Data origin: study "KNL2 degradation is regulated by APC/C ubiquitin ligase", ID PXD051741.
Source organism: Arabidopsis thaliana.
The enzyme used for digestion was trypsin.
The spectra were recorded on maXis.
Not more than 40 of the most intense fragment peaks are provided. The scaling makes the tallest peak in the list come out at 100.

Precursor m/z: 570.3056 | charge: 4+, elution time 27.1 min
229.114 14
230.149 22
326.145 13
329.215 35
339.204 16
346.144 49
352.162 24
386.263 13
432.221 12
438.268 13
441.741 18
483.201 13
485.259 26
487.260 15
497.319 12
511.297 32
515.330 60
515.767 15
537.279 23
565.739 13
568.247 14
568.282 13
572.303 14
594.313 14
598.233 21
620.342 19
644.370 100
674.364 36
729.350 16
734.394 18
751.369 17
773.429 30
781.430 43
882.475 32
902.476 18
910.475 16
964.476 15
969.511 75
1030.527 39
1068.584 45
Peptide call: TKVMDVHDGKVVSTHEQVLR - near certain
Modified residues: none
Chemical formula: C97H164N30O31S
Mass error: +1.5 ppm
Protein match: Keratin, type I cytoskeletal 14 (KRT14, P02533)
Location: 450-469
Species: Homo sapiens
Measured neutral mass: 2277.193 Da
Order not fixed by the main ion series: T1-K2, M4-H7, D8-V11, Q17-R20
Assignments: [(515.330, "y4+"), (644.370, "y5+"), (781.430, "y6+"), (882.475, "y7+"), (441.741, "y7++"), (969.511, "y8+"), (485.259, "y8++"), (1068.584, "y9+"), (734.394, "y13++"), (230.149, "b2+"), (329.215, "b3+"), (497.319, "y4-H2O+"), (326.145, "STH internal"), (346.144, "VMD internal"), (352.162, "DVH internal"), (483.201, "MDVH internal")]